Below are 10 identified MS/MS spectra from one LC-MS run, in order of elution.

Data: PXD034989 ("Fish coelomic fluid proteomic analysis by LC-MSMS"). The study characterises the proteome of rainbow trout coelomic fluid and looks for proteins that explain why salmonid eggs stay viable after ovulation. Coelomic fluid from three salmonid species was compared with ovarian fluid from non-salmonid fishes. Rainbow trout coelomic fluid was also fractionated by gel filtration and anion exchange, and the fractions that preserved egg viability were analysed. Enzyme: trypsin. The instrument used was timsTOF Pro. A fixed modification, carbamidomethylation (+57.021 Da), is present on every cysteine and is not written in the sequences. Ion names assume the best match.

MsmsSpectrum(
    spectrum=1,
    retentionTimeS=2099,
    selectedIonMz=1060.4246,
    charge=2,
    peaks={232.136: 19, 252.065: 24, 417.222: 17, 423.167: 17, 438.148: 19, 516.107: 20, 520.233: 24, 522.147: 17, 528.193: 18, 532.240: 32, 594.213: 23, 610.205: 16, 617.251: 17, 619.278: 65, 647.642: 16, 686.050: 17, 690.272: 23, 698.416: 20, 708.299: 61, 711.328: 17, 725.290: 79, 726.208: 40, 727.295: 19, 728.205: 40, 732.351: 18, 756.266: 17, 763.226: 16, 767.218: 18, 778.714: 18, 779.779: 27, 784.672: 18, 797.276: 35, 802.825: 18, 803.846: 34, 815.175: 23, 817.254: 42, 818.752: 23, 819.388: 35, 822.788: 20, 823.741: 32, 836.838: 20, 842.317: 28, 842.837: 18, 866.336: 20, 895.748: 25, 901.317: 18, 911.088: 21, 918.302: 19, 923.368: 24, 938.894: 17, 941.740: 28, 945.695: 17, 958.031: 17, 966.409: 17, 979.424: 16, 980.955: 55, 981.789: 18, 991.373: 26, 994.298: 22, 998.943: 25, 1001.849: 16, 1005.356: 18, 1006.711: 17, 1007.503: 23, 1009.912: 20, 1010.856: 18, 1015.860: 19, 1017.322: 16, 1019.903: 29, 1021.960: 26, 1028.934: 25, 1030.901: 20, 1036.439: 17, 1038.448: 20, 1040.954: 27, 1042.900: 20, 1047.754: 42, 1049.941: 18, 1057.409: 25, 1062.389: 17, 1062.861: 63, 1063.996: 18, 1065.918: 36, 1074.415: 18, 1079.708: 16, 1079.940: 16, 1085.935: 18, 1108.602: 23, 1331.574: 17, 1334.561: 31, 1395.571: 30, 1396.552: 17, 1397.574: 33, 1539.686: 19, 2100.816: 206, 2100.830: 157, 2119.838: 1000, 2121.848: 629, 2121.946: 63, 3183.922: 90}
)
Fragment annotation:
y3 417.222
y4 532.240
y5 619.278
y6 732.351
y7 819.388
y8 979.424
y9 1036.439
y12 1395.571
y14++ 836.838
y17++ 1009.912
b6 725.290
precursor 2119.838
Peptide call: TSVCYNPM(+15.99)DGCSISDNQR, 0.90
Intensity explained: 30%

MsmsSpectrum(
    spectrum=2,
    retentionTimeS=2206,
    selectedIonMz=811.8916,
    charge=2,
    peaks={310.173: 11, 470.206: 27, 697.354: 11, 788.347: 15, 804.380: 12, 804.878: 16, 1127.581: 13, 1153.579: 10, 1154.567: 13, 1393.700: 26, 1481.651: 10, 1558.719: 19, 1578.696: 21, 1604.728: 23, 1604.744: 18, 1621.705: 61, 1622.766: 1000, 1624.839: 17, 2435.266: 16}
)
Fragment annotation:
y2 310.173
y3 470.206
y11 1393.700
y11++ 697.354
b10 1153.579
precursor 1622.766
Peptide call: NDRPLLNCAVCYK, 0.90
Intensity explained: 81%

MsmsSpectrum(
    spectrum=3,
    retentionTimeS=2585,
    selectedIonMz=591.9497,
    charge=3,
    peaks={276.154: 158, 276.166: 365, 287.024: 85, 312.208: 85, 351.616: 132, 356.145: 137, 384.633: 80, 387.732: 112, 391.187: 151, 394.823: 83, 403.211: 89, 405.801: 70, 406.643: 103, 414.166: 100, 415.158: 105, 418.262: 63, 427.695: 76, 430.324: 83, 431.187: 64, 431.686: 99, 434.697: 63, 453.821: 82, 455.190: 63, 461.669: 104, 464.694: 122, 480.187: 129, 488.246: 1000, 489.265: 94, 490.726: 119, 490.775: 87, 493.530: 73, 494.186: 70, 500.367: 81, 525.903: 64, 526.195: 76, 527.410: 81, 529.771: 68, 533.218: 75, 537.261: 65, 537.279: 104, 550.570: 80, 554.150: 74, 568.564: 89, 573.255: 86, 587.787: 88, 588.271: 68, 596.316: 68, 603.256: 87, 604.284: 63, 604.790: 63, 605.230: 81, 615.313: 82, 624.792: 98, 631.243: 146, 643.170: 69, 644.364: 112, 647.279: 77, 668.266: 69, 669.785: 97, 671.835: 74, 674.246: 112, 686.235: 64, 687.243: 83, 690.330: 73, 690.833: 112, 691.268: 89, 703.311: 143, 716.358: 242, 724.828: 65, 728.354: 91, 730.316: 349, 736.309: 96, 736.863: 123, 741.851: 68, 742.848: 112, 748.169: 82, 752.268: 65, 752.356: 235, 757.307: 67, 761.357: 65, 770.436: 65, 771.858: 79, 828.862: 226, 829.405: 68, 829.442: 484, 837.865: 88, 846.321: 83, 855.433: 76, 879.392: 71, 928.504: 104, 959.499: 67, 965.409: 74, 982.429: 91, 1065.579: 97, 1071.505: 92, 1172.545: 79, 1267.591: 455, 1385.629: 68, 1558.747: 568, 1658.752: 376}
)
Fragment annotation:
y2 276.166
y3 391.187
y4 488.246
y6 716.358
y7 829.442
y8 928.504
y9 1065.579
y11++ 671.835
y13 1558.747
b7 846.321
b4-H2O 414.166
b6-H2O 691.268
b7-NH3++ 415.158
b8-NH3++ 464.694
int(SENY) 494.186
Peptide call: NTSENYHVLLDPDTR, 0.99
Intensity explained: 30%

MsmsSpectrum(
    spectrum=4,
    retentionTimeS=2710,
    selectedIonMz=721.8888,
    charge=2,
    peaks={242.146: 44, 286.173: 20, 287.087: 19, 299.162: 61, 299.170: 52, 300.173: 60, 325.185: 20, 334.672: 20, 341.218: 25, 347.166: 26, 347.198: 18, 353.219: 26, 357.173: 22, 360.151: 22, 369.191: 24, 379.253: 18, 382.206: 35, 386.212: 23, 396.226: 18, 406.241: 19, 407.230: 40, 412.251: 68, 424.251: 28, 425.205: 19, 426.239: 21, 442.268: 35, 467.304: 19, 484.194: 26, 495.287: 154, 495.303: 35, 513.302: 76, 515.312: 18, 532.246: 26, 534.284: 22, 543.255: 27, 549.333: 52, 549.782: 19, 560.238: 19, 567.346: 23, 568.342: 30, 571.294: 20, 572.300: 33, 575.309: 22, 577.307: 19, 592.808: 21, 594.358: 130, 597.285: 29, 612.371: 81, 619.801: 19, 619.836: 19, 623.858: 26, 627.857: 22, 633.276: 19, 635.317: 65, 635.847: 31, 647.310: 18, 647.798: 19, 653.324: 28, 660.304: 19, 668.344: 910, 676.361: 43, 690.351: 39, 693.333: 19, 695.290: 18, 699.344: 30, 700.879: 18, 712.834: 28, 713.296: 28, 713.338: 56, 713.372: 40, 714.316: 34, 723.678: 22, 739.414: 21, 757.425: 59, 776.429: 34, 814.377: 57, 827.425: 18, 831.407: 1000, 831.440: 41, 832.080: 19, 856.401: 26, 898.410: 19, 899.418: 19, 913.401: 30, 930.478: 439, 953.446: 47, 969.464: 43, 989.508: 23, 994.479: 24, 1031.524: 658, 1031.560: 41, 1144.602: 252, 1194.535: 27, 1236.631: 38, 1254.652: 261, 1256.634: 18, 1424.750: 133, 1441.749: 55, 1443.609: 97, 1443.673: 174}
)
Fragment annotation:
y3 386.212
y5 571.294
y6 668.344
y6++ 334.672
y7 831.407
y8 930.478
y9 1031.524
y10 1144.602
b3 299.170
b4 412.251
b5 513.302
b6 612.371
y3-NH3 369.191
y7-NH3 814.377
y11-H2O 1254.652
b5-H2O 495.287
b6-H2O 594.358
b7-H2O 757.425
precursor-NH3++ 713.372
int(VQL) 341.218
Peptide call: AVQLTVYPNANPR, 0.99
Intensity explained: 63%

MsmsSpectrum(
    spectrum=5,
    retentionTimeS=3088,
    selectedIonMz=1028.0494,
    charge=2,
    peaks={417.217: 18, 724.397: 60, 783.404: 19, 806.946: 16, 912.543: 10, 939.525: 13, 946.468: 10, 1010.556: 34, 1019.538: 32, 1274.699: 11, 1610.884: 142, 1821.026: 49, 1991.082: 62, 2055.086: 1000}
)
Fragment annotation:
y7 724.397
y9 939.525
y10 1010.556
y15 1610.884
y17 1821.026
b7 783.404
b8 946.468
precursor-NH3++ 1019.538
precursor 2055.086
Peptide call: M(+15.99)SPIPQIYVASKPPSAPQK, 0.90
Intensity explained: 92%

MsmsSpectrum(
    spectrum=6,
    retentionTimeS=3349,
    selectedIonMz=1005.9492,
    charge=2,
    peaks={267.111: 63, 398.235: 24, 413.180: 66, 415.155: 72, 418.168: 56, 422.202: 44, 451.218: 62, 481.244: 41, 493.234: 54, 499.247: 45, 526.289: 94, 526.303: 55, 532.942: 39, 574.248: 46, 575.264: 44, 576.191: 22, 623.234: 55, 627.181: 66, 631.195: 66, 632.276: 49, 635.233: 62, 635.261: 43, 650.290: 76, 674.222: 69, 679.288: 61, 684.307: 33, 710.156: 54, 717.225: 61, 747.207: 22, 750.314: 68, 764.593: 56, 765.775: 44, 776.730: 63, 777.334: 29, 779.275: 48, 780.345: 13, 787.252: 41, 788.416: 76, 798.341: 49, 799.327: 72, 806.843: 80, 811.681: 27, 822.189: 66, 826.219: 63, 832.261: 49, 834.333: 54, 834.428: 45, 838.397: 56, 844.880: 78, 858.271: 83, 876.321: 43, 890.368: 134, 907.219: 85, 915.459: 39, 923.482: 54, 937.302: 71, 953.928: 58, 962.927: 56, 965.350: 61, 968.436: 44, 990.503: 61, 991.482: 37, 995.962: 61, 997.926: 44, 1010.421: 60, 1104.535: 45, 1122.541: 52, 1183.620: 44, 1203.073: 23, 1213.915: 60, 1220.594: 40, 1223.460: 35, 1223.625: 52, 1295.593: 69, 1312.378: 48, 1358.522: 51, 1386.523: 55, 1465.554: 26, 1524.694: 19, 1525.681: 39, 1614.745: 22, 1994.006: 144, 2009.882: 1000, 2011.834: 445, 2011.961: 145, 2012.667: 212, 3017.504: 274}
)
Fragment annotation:
y4 398.235
y6 526.303
y8 788.416
y10 990.503
y12 1220.594
y15 1524.694
b6 574.248
b9 890.368
b12 1223.460
b13 1386.523
y19-H2O++ 968.436
Peptide call: GNDISSGCVMSDYVGAGPPK, 0.90
Intensity explained: 9%

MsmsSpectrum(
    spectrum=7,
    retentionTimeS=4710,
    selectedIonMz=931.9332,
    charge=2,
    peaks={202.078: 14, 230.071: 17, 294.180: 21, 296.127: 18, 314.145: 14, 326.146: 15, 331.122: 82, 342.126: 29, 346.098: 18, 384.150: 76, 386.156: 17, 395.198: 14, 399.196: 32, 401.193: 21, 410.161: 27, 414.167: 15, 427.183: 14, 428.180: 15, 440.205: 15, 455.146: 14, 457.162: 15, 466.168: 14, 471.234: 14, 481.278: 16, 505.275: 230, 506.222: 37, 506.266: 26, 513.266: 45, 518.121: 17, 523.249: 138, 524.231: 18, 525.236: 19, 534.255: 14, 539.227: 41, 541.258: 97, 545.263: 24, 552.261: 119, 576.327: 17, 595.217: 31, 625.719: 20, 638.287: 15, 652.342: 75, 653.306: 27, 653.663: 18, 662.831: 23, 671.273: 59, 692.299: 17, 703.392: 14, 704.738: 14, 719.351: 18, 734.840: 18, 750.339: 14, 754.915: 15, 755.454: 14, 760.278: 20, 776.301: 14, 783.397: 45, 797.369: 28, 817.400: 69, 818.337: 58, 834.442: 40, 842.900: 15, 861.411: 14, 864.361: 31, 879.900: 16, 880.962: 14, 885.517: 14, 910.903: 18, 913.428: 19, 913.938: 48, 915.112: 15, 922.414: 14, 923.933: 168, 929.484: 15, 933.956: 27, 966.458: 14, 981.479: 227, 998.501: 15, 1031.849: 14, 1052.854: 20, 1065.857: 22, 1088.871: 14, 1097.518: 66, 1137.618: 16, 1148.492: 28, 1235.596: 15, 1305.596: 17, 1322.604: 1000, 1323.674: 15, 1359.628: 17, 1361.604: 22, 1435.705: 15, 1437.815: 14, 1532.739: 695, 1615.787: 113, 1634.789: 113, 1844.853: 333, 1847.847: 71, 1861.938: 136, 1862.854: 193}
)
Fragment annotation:
y2 294.180
y4 505.275
y5 652.342
y6 783.397
y8 981.479
y11 1322.604
y12 1435.705
y13 1532.739
y14++ 817.400
b3 331.122
b4 428.180
b5 541.258
y11-NH3 1305.596
y11-NH3++ 653.306
y14-H2O 1615.787
b4-H2O 410.161
b5-H2O 523.249
b5-NH3 524.231
b7-NH3 750.339
b8-H2O 864.361
a5 513.266
precursor 1862.854
int(PED) 342.126
int(PLPED) 552.261
int(PEDPTM) 671.273
Peptide call: DNTPLPEDPTMFPNFK, 0.99
Intensity explained: 60%

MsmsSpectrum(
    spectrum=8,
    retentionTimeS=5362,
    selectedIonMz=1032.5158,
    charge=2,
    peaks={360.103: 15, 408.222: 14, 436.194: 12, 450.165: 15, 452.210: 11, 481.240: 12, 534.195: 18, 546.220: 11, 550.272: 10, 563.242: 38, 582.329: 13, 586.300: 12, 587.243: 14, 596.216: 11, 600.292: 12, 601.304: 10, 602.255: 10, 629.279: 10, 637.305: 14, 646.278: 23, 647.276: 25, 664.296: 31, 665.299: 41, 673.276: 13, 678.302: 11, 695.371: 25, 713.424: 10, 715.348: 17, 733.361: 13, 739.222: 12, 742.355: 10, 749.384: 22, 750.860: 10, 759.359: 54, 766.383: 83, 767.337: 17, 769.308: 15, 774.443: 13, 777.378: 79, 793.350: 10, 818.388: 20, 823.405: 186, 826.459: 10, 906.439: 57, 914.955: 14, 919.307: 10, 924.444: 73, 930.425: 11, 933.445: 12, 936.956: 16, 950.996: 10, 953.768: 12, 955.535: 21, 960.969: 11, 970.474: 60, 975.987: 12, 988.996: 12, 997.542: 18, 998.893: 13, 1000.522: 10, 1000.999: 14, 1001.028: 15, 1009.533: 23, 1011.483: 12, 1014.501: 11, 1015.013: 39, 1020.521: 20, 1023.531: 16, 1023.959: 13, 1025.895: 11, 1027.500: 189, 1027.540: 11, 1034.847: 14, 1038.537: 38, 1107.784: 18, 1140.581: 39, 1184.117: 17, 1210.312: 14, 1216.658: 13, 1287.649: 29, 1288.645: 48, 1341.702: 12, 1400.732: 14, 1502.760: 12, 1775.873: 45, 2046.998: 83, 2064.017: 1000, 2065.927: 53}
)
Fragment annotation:
y3 408.222
y6 766.383
y7 823.405
y8 970.474
y9 1027.500
y10 1140.581
y11 1287.649
y12 1400.732
b5 563.242
b6 664.296
b7 777.378
b8 924.444
b5-NH3 546.220
b6-CH4SO 600.292
b6-H2O 646.278
b6-NH3 647.276
b7-H2O 759.359
b8-H2O 906.439
a7 749.384
precursor 2064.017
int(SSM(+15.99)Q) 450.165
Peptide call: ISSM(+15.99)QTIFLGFGPNFNFK, 0.99
Intensity explained: 64%

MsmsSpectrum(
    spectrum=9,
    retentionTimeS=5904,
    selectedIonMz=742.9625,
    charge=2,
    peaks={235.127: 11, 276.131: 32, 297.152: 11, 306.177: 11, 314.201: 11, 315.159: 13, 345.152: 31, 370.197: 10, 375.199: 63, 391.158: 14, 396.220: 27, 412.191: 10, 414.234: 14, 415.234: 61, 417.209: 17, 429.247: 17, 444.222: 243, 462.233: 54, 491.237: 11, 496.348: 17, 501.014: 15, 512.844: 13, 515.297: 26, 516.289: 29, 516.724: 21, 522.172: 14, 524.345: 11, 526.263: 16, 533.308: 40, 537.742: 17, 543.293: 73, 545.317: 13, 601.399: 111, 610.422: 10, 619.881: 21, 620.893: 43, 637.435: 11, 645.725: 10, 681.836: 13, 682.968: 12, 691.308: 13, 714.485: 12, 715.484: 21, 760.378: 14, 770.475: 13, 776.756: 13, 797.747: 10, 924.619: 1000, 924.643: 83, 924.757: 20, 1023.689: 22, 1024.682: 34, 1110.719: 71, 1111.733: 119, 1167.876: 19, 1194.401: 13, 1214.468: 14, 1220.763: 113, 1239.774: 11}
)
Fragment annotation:
y5 601.399
y6 714.485
y8 924.619
y9 1023.689
y10 1110.719
b3 375.199
b4 462.233
y11-H2O 1220.763
b4-H2O 444.222
b5-H2O 543.293
int(FQ) 276.131
int(PLLSL) 524.345
Peptide call: VFQSVPLLSLILR, 0.90
Intensity explained: 64%

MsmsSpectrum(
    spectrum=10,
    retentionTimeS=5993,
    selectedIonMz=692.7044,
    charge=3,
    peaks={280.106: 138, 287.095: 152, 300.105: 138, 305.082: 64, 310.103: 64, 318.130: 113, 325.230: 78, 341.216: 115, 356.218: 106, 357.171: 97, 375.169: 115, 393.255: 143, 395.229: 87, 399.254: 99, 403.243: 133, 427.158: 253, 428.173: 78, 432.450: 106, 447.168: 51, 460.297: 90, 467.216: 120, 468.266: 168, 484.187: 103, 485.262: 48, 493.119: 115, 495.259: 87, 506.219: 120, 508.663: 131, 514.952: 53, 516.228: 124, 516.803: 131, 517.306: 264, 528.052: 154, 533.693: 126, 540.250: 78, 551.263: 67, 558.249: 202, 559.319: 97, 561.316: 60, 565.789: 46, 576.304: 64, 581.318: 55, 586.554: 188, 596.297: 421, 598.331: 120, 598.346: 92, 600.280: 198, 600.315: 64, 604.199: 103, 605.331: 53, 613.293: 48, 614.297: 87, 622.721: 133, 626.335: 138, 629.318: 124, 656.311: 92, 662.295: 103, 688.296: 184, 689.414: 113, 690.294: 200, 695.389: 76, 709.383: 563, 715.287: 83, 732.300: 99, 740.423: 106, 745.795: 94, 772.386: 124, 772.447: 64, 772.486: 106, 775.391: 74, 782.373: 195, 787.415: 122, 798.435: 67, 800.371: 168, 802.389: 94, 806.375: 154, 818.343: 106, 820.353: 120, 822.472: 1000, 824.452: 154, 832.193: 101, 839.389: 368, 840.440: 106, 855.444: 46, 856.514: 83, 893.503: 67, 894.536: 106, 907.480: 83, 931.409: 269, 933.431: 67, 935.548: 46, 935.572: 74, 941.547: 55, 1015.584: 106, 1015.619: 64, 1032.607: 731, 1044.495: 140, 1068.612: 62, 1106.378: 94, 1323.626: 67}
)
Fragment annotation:
y4 495.259
y5 596.297
y6 709.383
y7 822.472
y8 935.548
y9 1032.607
y9++ 516.803
b3 356.218
b4 485.262
b6 800.371
b7 931.409
b8 1044.495
y9-NH3 1015.584
y13-H2O++ 787.415
b6-H2O 782.373
a6 772.386
int(WEM) 447.168
int(ELEW) 558.249
Peptide call: LELEWEMLPILITNYAK, 0.99
Intensity explained: 34%